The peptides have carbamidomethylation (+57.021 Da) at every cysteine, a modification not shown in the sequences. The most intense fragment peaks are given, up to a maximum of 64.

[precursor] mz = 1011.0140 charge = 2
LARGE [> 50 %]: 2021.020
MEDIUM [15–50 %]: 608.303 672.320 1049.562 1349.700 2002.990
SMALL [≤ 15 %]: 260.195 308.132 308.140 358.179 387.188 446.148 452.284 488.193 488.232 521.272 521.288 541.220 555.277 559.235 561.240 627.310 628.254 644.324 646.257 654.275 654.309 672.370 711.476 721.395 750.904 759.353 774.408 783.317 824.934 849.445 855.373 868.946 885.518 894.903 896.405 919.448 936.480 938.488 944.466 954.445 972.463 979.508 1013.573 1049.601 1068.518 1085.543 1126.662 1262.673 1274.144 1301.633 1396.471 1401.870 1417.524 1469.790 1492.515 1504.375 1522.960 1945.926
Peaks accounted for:
260.195  y2 +LK
521.272  y4 +NM(ox)
608.303  y5 +S
721.395  y6 +I
849.445  y7 +Q
936.480  y8 +S
1049.562  y9 +L
1262.673  y11 +NV
1349.700  y12 +S
824.934  y15^2 +DAI
488.193  b5
559.235  b6 +A
672.320  b7 +I
759.353  b8 +S
972.463  b10 +NV
1085.543  b11 +L
919.448  y8-NH3
541.220  b6-H2O
654.309  b7-H2O
855.373  b9-H2O
954.445  b10-H2O
1068.518  b11-NH3
644.324  a7
944.466  a10
2021.020  precursor
387.188  LSDA internal
Best candidate: GDLSDAISNVLSQISNM(ox)LK
P(correct): 99%
Lower-ranked matches: none
Modifications: oxidation on M17 | Formula: C84H145N23O32S | Calculated monoisotopic mass: 2020.0147 Da | Bonds covered: 12 of 18 | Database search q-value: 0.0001 | Observed mass: 2020.013 Da | Order not fixed by the main ion series: G1-S4, N9-V10, N16-M17, L18-K19

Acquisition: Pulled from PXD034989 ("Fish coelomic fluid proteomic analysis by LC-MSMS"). Protein digestion was performed with trypsin. Instrument: timsTOF Pro.